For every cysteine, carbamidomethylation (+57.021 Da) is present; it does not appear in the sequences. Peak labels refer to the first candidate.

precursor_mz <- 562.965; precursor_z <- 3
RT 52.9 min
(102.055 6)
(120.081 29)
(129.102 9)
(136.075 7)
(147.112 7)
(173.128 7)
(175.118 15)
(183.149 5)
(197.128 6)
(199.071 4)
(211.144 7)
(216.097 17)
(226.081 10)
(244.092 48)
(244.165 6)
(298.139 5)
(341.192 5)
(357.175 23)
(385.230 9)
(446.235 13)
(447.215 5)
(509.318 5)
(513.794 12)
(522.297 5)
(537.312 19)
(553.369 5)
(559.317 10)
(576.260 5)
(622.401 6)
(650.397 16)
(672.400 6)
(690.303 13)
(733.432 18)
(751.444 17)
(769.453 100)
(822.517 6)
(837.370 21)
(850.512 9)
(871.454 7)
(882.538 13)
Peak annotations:
imm. F 120.081
y7 837.370
b5 537.312
b7-18 733.432
b7 751.444
b6 650.397
y6 690.303
b8 850.512
y1-18 129.102
y1 147.112
a6 622.401
imm. E 102.055
a8 822.517
y4 447.215
y5 576.260
a5 509.318
b3 341.192
Possible sequences:
* (+42.01)-AARPVITVFNENGEK - 99%
Monoisotopic mass: 1685.8737 Da | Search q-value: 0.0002 | Source protein: 60S ribosomal protein L4-like (LOC116300912, A0A6P8IGA8) | Protein positions: 2-16 | Observed mass: 1685.873 Da | Stretches of unproven order: A1-R3, P4-V5, N12-E14

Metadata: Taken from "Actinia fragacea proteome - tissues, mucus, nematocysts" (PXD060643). Source species: Actinia fragacea. Digestion protease: trypsin. MS used: Q Exactive HF.